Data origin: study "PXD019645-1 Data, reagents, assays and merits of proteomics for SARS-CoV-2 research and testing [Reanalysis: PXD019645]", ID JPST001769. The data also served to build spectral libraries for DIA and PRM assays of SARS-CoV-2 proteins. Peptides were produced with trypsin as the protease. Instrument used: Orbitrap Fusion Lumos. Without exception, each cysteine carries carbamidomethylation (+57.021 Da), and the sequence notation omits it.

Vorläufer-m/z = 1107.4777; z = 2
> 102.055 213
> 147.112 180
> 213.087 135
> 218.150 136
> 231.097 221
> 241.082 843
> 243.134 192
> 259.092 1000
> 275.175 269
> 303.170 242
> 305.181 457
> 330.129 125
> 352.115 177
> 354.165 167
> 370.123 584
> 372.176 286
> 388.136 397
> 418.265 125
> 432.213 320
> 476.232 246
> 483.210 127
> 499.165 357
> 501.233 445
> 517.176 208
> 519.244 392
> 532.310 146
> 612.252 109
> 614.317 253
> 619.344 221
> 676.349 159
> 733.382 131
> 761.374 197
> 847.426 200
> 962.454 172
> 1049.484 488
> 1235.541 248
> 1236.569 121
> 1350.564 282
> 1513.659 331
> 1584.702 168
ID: EEEELAYDWSDNNSNISAK
Reliability: confident, 99%
Mods: none
Molecular formula: C93H136N24O39
Monoisotopic mass: 2212.9397 Da
Precursor error: +0.5 ppm
Intensity explained: 66%
Cleavages seen: 15 of 18
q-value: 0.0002
Precursor neutral mass: 2212.941 Da
Fragment assignments: 102.055: a1, 147.112: y1, 218.150: y2, 231.097: a2, 241.082: b2-H2O, 243.134: EL internal, 259.092: b2, 305.181: y3, 354.165: EEL-H2O internal, 370.123: b3-H2O, 372.176: EEL internal, 388.136: b3, 418.265: y4, 499.165: b4-H2O, 517.176: b4, 532.310: y5, 612.252: b5-H2O, 619.344: y6, 733.382: y7, 847.426: y8, 962.454: y9, 1049.484: y10, 1513.659: y13, 1584.702: y14